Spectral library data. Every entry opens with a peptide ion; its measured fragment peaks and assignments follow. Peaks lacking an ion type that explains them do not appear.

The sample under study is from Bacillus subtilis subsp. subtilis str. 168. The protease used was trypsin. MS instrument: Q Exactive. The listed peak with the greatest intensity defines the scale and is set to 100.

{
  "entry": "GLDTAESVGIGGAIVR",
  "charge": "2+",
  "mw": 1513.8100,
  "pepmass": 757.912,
  "mass_to_charge": [1128.635, 1057.599, 928.565, 841.530, 742.455, 685.433, 572.350, 515.325, 458.229, 440.212, 387.187, 369.177, 299.169, 286.140, 217.082, 175.119, 173.092, 171.113, 143.118],
  "y": [14, 45, 42, 16, 100, 14, 58, 9, 10, 9, 12, 8, 5, 15, 13, 16, 16, 13, 35],
  "ion": ["y12", "y11", "y10", "y9", "y8", "y7", "y6", "y5", "b5", "b5-H2O", "b4", "b4-H2O", "internal IGGA", "b3", "internal DT", "y1", "internal TA", "b2", "a2"]
}
Match confidence: 99%